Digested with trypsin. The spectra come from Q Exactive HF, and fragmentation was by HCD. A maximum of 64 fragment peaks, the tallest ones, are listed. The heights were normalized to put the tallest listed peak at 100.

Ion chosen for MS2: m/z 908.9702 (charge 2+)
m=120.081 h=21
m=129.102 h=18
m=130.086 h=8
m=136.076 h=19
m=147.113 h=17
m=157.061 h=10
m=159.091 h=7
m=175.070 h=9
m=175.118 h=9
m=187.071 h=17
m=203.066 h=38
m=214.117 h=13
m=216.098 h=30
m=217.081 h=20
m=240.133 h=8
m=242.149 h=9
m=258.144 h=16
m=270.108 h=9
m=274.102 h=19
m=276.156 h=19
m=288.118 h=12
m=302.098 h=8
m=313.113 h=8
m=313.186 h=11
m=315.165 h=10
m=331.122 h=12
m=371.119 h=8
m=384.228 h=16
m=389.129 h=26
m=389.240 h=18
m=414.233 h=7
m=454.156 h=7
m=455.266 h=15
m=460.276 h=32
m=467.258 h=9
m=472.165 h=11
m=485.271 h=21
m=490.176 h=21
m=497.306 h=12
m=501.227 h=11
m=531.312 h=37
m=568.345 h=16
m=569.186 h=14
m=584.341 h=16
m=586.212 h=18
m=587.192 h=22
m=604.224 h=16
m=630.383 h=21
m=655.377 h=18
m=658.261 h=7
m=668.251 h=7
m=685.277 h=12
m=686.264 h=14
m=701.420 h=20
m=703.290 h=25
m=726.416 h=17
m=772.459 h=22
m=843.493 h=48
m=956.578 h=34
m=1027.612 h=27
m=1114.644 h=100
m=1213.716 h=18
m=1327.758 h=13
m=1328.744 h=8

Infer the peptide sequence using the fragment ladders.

For precursor m/z 908.9702 and charge 2+: neutral mass 1815.926 Da.

y ladder (C-terminus first), start = water + proton (19.018):
y1 147.113: +128.095 = K
y2 276.156: +129.043 = E
y3 389.240: +113.084 = L/I
y4 460.276: +71.036 = A
y5 531.312: +71.036 = A
y6 630.383: +99.071 = V
y7 701.420: +71.037 = A
y8 772.459: +71.039 = A
y9 843.493: +71.034 = A
y10 956.578: +113.085 = L/I
y11 1027.612: +71.034 = A
y12 1114.644: +87.032 = S
y13 1213.716: +99.072 = V
y14 1327.758: +114.042 = N
Remaining mass between the last y ion and MH+: 489.18 = unidentified residues

Reading the b ions from the N-terminus, with a proton (1.007) as the start:
b2 203.066: +202.059 = a gap consistent with A + M, or C + V, or D + S
b3 274.102: +71.036 = A
b4 389.129: +115.027 = D
b5 490.176: +101.047 = T
b6 604.224: +114.048 = N
b7 703.290: +99.066 = V

Result: <gap 202.059>ADTNVSALAAAVAALEK, incomplete where a mass is shown. Mass does not tell L from I, so L stands for either.

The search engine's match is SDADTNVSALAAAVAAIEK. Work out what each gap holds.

SD weighs 202.059, for the gap of 202.059.
Peptide mass: 1815.921 Da (calculated).

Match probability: 0.99
What each peak is:
mz,ion
129.102,y1-H2O+
130.086,y1-NH3+
147.113,y1+
175.070,a2+
187.071,internal DA
203.066,b2+
214.117,internal NV
216.098,internal TN
217.081,internal DT
242.149,internal AAV
258.144,y2-H2O+
270.108,internal ADT-H2O
274.102,b3+
276.156,y2+
288.118,internal ADT
302.098,internal DAD
313.113,internal DTN-H2O
313.186,internal AAAV
315.165,internal TNV
331.122,internal DTN
371.119,b4-H2O+
389.129,b4+
389.240,y3+
460.276,y4+
472.165,b5-H2O+
490.176,b5+
531.312,y5+
586.212,b6-H2O+
587.192,b6-NH3+
604.224,b6+
630.383,y6+
655.377,y14-H2O++
685.277,b7-H2O+
686.264,b7-NH3+
701.420,y7+
703.290,b7+
772.459,y8+
843.493,y9+
956.578,y10+
1027.612,y11+
1114.644,y12+
1213.716,y13+
1327.758,y14+